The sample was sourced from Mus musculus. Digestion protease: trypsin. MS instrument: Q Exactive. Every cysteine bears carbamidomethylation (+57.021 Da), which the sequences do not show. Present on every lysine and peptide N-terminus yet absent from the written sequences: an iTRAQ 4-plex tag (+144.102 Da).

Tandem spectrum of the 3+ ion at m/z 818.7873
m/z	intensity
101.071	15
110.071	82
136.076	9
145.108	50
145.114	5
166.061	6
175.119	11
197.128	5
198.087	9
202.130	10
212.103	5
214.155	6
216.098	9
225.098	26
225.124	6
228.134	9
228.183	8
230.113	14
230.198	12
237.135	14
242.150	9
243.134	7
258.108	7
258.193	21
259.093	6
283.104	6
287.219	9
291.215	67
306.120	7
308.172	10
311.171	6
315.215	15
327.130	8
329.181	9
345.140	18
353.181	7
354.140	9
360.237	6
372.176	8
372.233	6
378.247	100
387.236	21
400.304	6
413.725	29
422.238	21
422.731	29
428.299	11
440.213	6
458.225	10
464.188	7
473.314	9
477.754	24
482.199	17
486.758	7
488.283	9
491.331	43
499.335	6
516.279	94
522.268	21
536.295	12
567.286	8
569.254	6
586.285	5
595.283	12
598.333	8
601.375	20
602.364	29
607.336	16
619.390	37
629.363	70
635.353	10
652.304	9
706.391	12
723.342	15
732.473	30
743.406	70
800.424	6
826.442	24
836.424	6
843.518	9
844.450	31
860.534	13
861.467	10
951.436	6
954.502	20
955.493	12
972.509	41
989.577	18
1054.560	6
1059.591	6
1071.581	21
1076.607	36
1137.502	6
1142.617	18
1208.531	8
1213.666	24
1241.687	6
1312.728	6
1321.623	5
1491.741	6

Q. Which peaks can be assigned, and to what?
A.
ion	m/z
y1+ +K	291.215
y2+ +S	378.247
y3+ +I	491.331
y4+ +Q	619.390
y5+ +I	732.473
y6+ +Q	860.534
y7+ +E	989.577
y8+ +S	1076.607
y9+ +H	1213.666
y9++	607.336
y10+ +V	1312.728
b1+ +I	258.193
b2+ +E	387.236
b3+ +E	516.279
b4+ +L	629.363
b5+ +N	743.406
b6+ +T	844.450
b7+ +Q	972.509
b8+ +V	1071.581
b9+ +A	1142.617
b10+ +V	1241.687
y2-H2O+	360.237
y4-H2O+	601.375
y4-NH3+	602.364
y9-H2O++	598.333
b6-H2O+	826.442
b7-H2O+	954.502
b7-NH3+	955.493
b8-NH3+	1054.560
a1+	230.198
a3+	488.283
int. NT-H2O	198.087
int. TQ-H2O	212.103
int. QI-CO	214.155
int. NT	216.098
int. HS	225.098
int. EL-H2O	225.124
int. LN	228.134
int. TQ	230.113
int. VH	237.135
int. QI	242.150
int. EL	243.134
int. EQ	258.108
int. EE	259.093
int. AVH	308.172
int. LNT-H2O	311.171
int. SEQ-H2O	327.130
int. LNT	329.181
int. SEQ	345.140
int. HSE	354.140
int. EEL	372.176
int. ELNT	458.225
int. HSEQ	482.199
immonium Q	101.071
immonium H	110.071
intact tag	145.108

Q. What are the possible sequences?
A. IEELNTQVAVHSEQIQISK
Probability: 0.99
Next best: none close

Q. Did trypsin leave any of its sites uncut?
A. None present.

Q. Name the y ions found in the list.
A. y1, y2, y3, y4, y5, y6, y7, y8, y9 and y10.

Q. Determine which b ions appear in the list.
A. b1, b2, b3, b4, b5, b6, b7, b8, b9 and b10.

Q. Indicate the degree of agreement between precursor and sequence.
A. Calculated m/z 818.7863 implies an error of +1.3 ppm.